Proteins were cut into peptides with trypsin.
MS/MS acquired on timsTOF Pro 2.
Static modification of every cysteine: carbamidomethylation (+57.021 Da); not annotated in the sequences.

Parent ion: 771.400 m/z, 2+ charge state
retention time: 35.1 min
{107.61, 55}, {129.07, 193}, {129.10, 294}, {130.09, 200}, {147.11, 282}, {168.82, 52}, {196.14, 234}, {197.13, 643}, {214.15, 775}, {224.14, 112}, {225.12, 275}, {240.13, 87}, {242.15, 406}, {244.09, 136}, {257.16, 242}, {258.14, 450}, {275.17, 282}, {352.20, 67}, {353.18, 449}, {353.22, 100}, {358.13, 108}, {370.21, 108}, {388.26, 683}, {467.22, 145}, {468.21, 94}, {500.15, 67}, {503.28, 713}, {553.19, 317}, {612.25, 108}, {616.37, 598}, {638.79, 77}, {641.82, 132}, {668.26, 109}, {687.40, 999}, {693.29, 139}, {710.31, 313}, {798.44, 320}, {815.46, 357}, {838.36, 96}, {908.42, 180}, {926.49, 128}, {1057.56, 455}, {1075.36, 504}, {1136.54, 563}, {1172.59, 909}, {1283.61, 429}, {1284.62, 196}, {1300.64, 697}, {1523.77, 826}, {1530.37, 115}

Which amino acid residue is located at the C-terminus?
Lysine, i.e. K.

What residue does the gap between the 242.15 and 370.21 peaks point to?
Here the gap is 128.06, a match for glutamine (Q) with its residue mass of 128.06.

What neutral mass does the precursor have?
The m/z less the proton mass (1.00728), all multiplied by 2, is 1540.785 Da.

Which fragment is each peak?
y(1)-18 129.10, y(1)-17 130.09, y(1) 147.11, a(2) 214.15, b(2)-18 224.14, b(2)-17 225.12, b(2) 242.15, int QD 244.09, y(2)-18 257.16, y(2)-17 258.14, y(2) 275.17, b(3)-18 352.20, b(3)-17 353.18, int QDN 358.13, b(3) 370.21, y(3) 388.26, b(4)-18 467.22, b(4)-17 468.21, y(4) 503.28, y(5) 616.37, y(11)-18^2+ 641.82, y(6) 687.40, b(6)-17 710.31, y(7)-17 798.44, y(7) 815.46, b(7)-17 838.36, b(8)-18 908.42, y(8)-17 926.49, y(9) 1057.56, b(10)-18 1136.54, y(10) 1172.59, y(11)-17 1283.61, y(11) 1300.64

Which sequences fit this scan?
QLQDNQQALDLQK, 0.99

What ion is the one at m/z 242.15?
Ion b(2) is the peak at m/z 242.15: the first 2 residues (QL), charge 1+.

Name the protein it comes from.
Trichocyst matrix protein (GSPATT00038084001, A0CFS6), residues 275 to 287; it is shared, with other genes numbering 3.